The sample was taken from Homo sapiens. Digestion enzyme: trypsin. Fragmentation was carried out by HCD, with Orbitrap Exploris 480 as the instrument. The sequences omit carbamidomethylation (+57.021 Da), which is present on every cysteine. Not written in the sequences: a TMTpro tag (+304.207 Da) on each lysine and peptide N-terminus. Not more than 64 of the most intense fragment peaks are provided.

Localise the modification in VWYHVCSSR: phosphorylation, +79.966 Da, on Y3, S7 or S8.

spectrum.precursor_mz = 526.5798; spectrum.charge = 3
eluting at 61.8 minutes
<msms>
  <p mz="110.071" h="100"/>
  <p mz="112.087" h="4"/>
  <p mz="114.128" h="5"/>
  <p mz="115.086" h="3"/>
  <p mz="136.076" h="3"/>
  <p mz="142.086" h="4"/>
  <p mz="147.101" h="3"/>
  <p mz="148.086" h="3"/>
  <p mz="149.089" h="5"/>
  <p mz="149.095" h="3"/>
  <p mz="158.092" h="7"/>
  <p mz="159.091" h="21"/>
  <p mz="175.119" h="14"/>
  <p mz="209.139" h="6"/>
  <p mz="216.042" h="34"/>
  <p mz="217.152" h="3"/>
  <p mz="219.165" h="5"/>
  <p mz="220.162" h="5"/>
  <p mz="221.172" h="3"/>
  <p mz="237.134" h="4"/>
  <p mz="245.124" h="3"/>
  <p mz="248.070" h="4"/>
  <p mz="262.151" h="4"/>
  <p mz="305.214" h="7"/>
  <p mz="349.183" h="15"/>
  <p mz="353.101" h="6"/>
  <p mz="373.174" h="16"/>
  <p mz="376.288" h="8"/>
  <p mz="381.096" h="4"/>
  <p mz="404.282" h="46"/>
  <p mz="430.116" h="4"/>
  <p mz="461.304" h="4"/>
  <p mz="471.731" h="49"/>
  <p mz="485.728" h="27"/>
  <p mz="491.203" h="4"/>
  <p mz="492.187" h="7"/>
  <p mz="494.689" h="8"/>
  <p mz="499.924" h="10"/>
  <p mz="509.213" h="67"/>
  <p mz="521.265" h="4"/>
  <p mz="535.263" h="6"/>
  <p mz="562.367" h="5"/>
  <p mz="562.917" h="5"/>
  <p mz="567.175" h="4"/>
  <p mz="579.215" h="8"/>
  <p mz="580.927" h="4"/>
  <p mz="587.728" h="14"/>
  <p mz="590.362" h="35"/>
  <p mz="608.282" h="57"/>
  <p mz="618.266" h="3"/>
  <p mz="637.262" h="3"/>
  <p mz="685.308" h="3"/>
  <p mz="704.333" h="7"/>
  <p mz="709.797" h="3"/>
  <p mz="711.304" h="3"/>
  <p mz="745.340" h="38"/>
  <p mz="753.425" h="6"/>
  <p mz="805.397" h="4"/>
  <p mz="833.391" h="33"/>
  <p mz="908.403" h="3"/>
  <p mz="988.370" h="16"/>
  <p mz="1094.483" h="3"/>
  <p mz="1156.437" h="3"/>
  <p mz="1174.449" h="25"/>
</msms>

Modified at Y3: VWY[Phospho]HVCSSR. Putting the modification on Y3 matches y4 at 509.213, y5 at 608.282 and y6 at 745.340; putting it on S7 does not. Checked against y4 at 509.213, y5 at 608.282 and y6 at 745.340: Y3 fits, no fit for S8.

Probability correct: 99%
Fragment matches:
mz,ion
175.12,y1
262.15,y2
349.18,y3
509.21,y4
608.28,y5
745.34,y6
373.17,y6++
988.37,y7
494.69,y7++
1174.45,y8
587.73,y8++
404.28,b1
590.36,b2
833.39,b3
485.73,b4++
535.26,b5++
158.09,y1-NH3
245.12,y2-NH3
491.20,y4-H2O
492.19,y4-NH3
1156.44,y8-H2O
579.22,y8-NH3++
376.29,a1
562.37,a2
805.40,a3
209.14,int(HV-CO)
237.13,int(HV)
248.07,int(CS)
353.10,int(Y[Phospho]H-CO)
381.10,int(Y[Phospho]H)
430.12,int(WY[Phospho])
567.18,int(WY[Phospho]H)
110.07,H immonium
112.09,R-NH3 immonium
136.08,Y immonium
159.09,W immonium
216.04,Y(ph) immonium
305.21,whole tag